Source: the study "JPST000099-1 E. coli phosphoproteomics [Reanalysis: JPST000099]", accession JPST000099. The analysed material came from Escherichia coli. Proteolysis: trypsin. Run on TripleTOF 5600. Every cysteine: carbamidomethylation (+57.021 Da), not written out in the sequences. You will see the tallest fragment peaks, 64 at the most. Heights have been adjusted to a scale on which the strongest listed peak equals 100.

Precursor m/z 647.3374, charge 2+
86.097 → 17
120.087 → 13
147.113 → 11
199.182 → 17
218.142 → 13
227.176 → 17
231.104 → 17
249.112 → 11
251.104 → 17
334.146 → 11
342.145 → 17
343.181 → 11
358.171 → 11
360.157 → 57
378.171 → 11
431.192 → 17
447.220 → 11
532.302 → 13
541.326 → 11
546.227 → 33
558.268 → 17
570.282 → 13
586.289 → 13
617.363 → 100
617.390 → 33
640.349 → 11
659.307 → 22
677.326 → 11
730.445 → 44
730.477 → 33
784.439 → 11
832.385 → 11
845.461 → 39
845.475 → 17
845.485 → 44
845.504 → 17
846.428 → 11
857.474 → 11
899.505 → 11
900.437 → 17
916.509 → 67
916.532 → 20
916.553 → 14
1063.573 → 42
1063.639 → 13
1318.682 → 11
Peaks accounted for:
y1 +K	147.113
y6	617.363
y7 +I	730.445
y8 +D	845.475
y9 +A	916.509
y10 +F	1063.573
y10(2+)	532.302
b3 +ETF	378.171
b6 +ADI	677.326
b3-H2O	360.157
b4-H2O	431.192
b5-H2O	546.227
b6-H2O	659.307
immonium L/I	86.097
Possible peptides:
* ETFADIGQTLAK | 99%
Modified residues: none
Error: -0.8 ppm
Bond coverage: 6 of 11
Protein match: Phosphopentomutase (deoB, P0A6K8)
Residues whose order the peaks leave open: E1-T2, G7-A11